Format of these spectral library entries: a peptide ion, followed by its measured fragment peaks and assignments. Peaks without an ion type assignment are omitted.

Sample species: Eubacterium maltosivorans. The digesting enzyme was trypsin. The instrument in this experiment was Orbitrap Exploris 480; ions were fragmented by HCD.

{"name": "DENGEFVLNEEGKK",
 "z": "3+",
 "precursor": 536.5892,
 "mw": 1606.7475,
 "ms2": [[102.0550, 24, "Imm-E"], [120.0806, 41, "Imm-F"], [129.1022, 14, "y1-H2O"], [147.1127, 13, "y1"], [172.0720, 24, "int. NG"], [187.0713, 12, "int. GE"], [217.0815, 100, "a2"], [219.1496, 12, "int. FV-CO"], [245.0763, 39, "b2"], [247.1436, 7, "int. FV"], [301.1145, 32, "int. ENG"], [332.2291, 19, "y3"], [334.1396, 13, "int. GEF"], [352.6839, 7, "y6++"], [409.2238, 20, "y7++"], [448.1801, 11, "int. NGEF"], [458.7586, 10, "y8++"], [461.2720, 14, "y4"], [532.2930, 23, "y9++"], [545.1849, 7, "b5"], [587.8088, 7, "y10-H2O++"], [590.3096, 18, "y5"], [625.3223, 19, "y11++"], [673.8303, 9, "y12-NH3++"], [675.2211, 8, "b6-NH3"], [682.3489, 17, "y12++"], [687.3270, 16, "y6-NH3"], [704.3570, 83, "y6"], [800.4153, 15, "y7-NH3"], [817.4409, 100, "y7"], [916.5092, 41, "y8"], [1063.5813, 35, "y9"]]}
Confidence: 99%

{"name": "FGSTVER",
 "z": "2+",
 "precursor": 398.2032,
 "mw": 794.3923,
 "ms2": [[120.0807, 100, "Imm-F"], [175.1191, 19, "y1"], [177.1031, 6, "a2"], [205.0974, 16, "b2"], [304.1617, 11, "y2"], [403.2316, 12, "y3"], [504.2798, 12, "y4"], [591.3116, 35, "y5"], [648.3310, 68, "y6"]]}
Confidence: 99%

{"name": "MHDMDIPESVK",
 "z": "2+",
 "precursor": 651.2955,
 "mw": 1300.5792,
 "ms2": [[104.0530, 13, "Imm-M"], [110.0714, 18, "Imm-H"], [129.1026, 12, "y1-H2O"], [130.0862, 16, "y1-NH3"], [147.1129, 16, "y1"], [227.1034, 9, "int. PE"], [241.1114, 18, "a2"], [253.0924, 11, "int. HD"], [269.1058, 97, "b2"], [333.2116, 15, "y3"], [384.1328, 37, "b3"], [519.7117, 8, "b9-H2O++"], [559.3076, 77, "y5"], [585.7734, 83, "y10++"], [630.2019, 23, "b5"], [672.3901, 23, "y6"], [743.2825, 26, "b6"], [787.4179, 10, "y7"], [918.4630, 29, "y8"], [1033.4816, 100, "y9"]]}
Confidence: 99%

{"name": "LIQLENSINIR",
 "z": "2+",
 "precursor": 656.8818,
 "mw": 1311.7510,
 "ms2": [[101.0712, 36, "Imm-Q"], [199.1810, 72, "a2"], [227.1735, 24, "b2"], [242.1495, 29, "int. IQ"], [288.2040, 25, "y2"], [355.2332, 39, "b3"], [402.2394, 21, "y3"], [534.7896, 71, "y9-H2O++"], [716.4011, 46, "y6"], [845.4483, 62, "y7"], [958.5336, 100, "y8"], [1086.5853, 82, "y9"]]}
Confidence: 99%